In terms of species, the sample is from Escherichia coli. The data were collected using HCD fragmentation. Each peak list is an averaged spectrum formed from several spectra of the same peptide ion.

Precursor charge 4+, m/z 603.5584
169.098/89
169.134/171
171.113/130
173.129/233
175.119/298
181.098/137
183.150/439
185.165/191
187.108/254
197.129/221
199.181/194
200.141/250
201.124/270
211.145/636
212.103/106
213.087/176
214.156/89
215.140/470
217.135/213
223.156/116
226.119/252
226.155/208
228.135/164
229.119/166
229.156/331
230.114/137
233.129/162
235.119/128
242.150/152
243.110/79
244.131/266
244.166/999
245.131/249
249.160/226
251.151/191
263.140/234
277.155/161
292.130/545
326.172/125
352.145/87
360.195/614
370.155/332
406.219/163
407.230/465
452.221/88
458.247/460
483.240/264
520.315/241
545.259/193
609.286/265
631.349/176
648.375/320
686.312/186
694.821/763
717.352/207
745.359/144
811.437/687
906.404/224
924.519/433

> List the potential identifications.
MTHLPHWWQNGVIYQIYPK
Match confidence: almost certain

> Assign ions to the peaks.
y2-H2O+ = 226.16, y2+ = 244.17, b3-H2O+ = 352.15, b3+ = 370.16, y6++ = 406.22, y3+ = 407.23, b7++ = 452.22, b4+ = 483.24, y4+ = 520.32, b8++ = 545.26, b9++ = 609.29, y5-NH3+ = 631.35, y5+ = 648.38, b11-NH3++ = 686.31, b11++ = 694.82, b6+ = 717.35, y6+ = 811.44, y7+ = 924.52